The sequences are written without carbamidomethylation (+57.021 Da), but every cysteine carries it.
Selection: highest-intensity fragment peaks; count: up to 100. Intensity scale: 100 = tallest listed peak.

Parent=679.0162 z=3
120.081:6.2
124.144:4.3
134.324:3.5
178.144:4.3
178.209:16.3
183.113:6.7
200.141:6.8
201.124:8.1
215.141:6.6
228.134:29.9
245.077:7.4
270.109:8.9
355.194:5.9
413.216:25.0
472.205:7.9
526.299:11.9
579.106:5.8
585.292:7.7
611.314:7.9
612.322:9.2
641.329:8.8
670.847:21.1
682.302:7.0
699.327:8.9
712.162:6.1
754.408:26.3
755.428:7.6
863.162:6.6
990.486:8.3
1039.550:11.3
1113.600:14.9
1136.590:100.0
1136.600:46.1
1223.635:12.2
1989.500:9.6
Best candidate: LNDELNLSPGDIIDIHEK (99%)
PTMs: none; Error: -0.1 ppm; Intensity explained: 63%; Source protein: Nostrin isoform X1 (LOC113495724, A0A7E5VQ22); Taxon: Trichoplusia ni; Neutral mass: 2034.027 Da; Order not shown by the fragments: L1-N2, D3-E4, G10-I12, H16-K18
Identified fragments:
183.113 → int. LS-H2O
200.141 → a2
201.124 → int. LS
228.134 → b2
245.077 → int. DE
270.109 → int. PGD
413.216 → y3
472.205 → b4
526.299 → y4
585.292 → b5
612.322 → y11++
641.329 → y5
682.302 → b6-NH3
699.327 → b6
754.408 → y6
1039.550 → y9
1136.590 → y10
1223.635 → y11

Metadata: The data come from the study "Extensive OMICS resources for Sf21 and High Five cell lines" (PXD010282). Organisms in this study: Spodoptera frugiperda and Trichoplusia ni. Sample details: strain: High Five; material: cells; extract: tryptic peptides, high pH reversed-phase prefractionated; method: MaxQuant Andromeda peak list, HCD FTMS. Digested with trypsin. The peak lists were processed by MaxQuant, which moves fragments of known charge to their 1+ m/z.